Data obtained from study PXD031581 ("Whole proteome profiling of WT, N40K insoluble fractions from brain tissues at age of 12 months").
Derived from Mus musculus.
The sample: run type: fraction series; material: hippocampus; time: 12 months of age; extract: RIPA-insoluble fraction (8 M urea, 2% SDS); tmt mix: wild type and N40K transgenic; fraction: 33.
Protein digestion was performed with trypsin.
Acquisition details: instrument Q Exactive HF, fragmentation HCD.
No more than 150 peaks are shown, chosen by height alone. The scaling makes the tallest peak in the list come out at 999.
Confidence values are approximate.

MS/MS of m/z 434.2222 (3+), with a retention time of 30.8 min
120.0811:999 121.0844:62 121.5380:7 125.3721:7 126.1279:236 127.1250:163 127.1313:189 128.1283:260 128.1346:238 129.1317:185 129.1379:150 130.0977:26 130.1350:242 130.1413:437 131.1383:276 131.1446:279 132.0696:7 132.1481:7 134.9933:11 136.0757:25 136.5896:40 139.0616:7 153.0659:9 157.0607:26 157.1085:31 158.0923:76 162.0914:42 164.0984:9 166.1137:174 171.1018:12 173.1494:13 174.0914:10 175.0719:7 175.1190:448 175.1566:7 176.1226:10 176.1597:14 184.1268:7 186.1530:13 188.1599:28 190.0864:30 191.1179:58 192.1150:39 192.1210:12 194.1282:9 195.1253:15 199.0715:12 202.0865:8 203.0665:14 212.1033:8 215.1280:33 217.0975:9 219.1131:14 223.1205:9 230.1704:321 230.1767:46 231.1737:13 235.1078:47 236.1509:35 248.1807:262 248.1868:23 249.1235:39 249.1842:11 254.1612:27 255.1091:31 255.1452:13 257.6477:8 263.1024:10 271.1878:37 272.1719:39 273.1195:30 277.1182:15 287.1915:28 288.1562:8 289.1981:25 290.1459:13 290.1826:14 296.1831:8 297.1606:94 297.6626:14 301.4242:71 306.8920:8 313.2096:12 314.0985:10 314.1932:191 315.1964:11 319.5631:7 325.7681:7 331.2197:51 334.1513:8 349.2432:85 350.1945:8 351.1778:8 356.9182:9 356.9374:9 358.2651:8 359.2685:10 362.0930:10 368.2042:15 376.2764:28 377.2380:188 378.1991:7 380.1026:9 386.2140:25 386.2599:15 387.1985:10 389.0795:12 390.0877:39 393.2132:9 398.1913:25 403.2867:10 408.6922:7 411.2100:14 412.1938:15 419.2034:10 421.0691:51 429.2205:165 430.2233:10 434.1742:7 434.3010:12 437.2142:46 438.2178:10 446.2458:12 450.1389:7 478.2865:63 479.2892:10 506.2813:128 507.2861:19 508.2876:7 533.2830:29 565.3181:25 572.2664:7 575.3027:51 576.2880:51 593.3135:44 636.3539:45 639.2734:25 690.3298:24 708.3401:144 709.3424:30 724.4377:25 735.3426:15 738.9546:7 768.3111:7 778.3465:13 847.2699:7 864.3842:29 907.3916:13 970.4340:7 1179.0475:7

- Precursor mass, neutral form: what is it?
  1299.645 Da, calculated as (m/z − 1.00728) × 3.

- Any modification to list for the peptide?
  Yes, namely a TMT 6/10/11-plex tag on the N-terminus.

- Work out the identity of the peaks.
  120.0811 F immonium, 175.1190 y1, 130.1413 reporter, 230.1704 cleaved tag, 131.1446 reporter, 131.1383 reporter, 128.1283 reporter, 130.1350 reporter, 128.1346 reporter, 126.1279 reporter, 314.1932 y2-NH3, 127.1313 reporter, 377.2380 b1, 129.1317 reporter, 166.1137 y2++, 429.2205 y3-NH3, 127.1250 reporter, 129.1379 reporter, 708.3401 b4, 506.2813 b2, 297.1606 y4++, 349.2432 a1, 158.0923 y1-NH3, 478.2865 a2, 121.0844 F immonium iso1, 331.2197 y2, 576.2880 y4-NH3, 575.3027 b3-H2O, 235.1078 int DF-CO, 593.3135 b3, 157.1085 y1-H2O, 709.3424 b4 iso1, 398.1913 y6++, 565.3181 a3, 690.3298 b4-H2O, 507.2861 b2 iso1, 297.6626 y4++ iso1, 203.0665 int SD, 907.3916 y7-NH3, 778.3465 y6-NH3, 231.1737 cleaved tag iso1, 313.2096 y2-H2O, 446.2458 y3, 315.1964 y2-NH3 iso1, 263.1024 int DF, 176.1226 y1 iso1, 479.2892 a2 iso1, 430.2233 y3-NH3 iso1, 419.2034 int FDR, 288.1562 y4-H2O++, 970.4340 b6, 132.1481 reporter iso1, 508.2876 b2 iso2, 175.0719 int SD-CO

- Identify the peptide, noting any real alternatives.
  [TMT6plex]-FESDFDRR
Estimated probability: 0.99

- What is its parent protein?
  Centrosome and spindle pole associated protein 1 (Cspp1, B2RX88), residues 286 to 293.

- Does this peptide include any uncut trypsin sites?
  1 found, after R7.

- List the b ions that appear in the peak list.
  b1, b2, b3, b4 and b6.

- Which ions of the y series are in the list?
  y1, y2, y3, y4 and y6.